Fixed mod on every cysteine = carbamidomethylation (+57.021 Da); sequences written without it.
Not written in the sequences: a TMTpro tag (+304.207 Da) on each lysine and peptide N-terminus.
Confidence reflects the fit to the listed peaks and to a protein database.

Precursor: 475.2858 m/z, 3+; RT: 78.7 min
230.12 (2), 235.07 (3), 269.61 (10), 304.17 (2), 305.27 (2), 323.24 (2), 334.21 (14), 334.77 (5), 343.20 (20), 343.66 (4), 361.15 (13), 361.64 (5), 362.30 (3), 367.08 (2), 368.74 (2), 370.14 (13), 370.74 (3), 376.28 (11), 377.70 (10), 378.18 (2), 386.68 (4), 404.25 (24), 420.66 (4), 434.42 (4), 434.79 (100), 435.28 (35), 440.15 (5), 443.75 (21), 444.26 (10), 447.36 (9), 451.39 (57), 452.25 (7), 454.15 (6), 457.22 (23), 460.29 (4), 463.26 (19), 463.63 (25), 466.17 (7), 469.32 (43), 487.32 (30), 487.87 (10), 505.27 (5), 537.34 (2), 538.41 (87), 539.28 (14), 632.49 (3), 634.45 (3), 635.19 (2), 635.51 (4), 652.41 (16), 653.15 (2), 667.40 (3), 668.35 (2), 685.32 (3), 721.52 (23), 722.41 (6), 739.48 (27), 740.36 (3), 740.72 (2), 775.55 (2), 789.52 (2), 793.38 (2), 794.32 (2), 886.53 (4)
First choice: VTFSFSK (99%)
Calculated mass: 1422.8368 Da; Precursor error: -0.9 ppm; Explained intensity: 63%; Bond coverage: 6 of 6; Taxon: Streptomyces formicae; Precursor neutral mass: 1422.836 Da
Identified fragments: {"y3^2+": 343.20, "b4^2+": 370.14, "a1": 376.28, "y4^2+": 386.68, "b1": 404.25, "b5-18^2+": 434.79, "b5^2+": 443.75, "y1": 451.39, "y1 M+1": 452.25, "y5^2+": 460.29, "precursor-18^3+": 469.32, "b6^2+ or b2-18": 487.32, "b2": 505.27, "y2": 538.41, "y2 M+1": 539.28, "b3-18": 634.45, "b3": 652.41, "y3-18": 667.40, "y3-18 M+1": 668.35, "b4": 739.48, "b4 M+1": 740.36, "b5": 886.53}

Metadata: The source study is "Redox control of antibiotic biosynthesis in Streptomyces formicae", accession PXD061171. Sample from Streptomyces formicae. The proteins had been digested by trypsin. Tandem mass spectra were obtained on Orbitrap Eclipse by means of CID fragmentation. Low-resolution MS/MS; allow 0.5 m/z on fragment masses.